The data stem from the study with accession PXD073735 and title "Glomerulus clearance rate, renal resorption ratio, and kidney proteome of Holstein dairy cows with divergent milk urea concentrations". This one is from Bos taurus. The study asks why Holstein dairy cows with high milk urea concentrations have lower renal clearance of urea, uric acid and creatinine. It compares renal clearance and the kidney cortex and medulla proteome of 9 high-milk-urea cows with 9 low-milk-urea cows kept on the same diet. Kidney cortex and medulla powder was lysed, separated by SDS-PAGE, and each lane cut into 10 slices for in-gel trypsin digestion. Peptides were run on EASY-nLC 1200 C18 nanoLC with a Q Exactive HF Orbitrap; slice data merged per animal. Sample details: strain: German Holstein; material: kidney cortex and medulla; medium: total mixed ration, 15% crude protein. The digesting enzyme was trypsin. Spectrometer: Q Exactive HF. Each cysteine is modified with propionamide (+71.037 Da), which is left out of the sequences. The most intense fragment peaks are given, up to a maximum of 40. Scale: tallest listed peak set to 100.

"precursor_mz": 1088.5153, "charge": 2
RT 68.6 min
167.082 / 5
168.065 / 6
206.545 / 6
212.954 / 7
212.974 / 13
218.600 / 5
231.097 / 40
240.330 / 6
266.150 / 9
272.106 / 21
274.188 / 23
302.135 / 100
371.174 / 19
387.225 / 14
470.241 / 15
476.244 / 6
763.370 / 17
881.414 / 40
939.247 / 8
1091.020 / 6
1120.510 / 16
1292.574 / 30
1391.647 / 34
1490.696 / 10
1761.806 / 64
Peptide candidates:
1. TEAIPCVVGDEEVWTSDVR (prob. 99%)
Modifications: only the fixed ones | Monoisotopic mass: 2175.0154 Da | Precursor error: +0.3 ppm | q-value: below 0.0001 | Residues the ladder does not order: T1-E2, P5-C6, G9-D10, E11-V13, W14-T15, S16-D17, V18-R19
Peak assignments: [(231.10, "b2"), (272.11, "int(PC)"), (274.19, "y2"), (302.14, "b3"), (371.17, "int(PCV)"), (470.24, "int(PCVV)"), (476.24, "y4"), (763.37, "y6"), (881.41, "y15^2+"), (1120.51, "y9"), (1292.57, "y11"), (1391.65, "y12"), (1490.70, "y13"), (1761.81, "y15")]